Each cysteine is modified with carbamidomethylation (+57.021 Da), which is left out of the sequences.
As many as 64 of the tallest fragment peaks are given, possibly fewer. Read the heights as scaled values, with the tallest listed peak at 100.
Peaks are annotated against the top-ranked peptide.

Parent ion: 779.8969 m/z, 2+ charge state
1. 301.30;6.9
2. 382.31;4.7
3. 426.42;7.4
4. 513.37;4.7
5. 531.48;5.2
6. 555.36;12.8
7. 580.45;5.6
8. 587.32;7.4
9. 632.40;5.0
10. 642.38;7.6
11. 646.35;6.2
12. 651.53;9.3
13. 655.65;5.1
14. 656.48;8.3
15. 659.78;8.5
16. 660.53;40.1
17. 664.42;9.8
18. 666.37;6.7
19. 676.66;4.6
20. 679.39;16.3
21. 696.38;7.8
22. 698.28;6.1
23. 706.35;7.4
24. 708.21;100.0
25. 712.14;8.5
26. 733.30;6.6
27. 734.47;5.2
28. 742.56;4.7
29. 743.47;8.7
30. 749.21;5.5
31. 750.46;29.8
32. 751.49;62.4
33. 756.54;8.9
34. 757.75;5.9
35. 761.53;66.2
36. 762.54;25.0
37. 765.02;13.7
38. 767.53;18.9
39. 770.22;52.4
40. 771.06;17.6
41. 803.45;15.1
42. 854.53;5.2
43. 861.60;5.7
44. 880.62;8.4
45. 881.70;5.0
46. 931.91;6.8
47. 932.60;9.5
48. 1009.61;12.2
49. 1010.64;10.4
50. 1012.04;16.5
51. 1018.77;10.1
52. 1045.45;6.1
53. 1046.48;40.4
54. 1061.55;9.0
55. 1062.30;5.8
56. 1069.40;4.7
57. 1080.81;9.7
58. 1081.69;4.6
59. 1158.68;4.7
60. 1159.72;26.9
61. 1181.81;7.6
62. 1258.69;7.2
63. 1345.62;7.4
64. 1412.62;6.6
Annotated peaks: 426.42: y3+ +CLK[Label:13C(6)], 555.36: y4+ +E, 656.48: y5+ +T, 803.45: y6+ +F, 932.60: y7+ +E, 1046.48: y8+ +N, 1159.72: y9+ +I, 580.45: y9++, 1258.69: y10+ +V, 301.30: b3+ +VNS, 513.37: b5+ +VI, 756.54: b7+ +NE, 664.42: y11-H2O++, 382.31: b4-H2O+
Best hit: VNSVINEFTECLK[Label:13C(6)] (very strong, 99%)
Monoisotopic mass: 1557.7804 Da | Explained intensity: 19% | Bond coverage: 8 of 12 | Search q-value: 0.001 | Protein: Uncharacterized protein YKR078W (YKR078W, P36158) | Location: 398-410 | Species: Saccharomyces cerevisiae | Measured neutral mass: 1557.779 Da | Order taken from the database: V1-S3, C11-K13

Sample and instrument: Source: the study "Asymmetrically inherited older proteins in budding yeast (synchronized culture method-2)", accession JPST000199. The material is from Saccharomyces cerevisiae. Conditions of this sample: run type: fraction series; material: daughter cells; time: one synchronized cell cycle from virgin G1 cells; fraction: 5. The digesting enzyme was trypsin. Source instrument: LTQ Orbitrap. Fragments were measured at unit resolution, so match them within 0.5 m/z.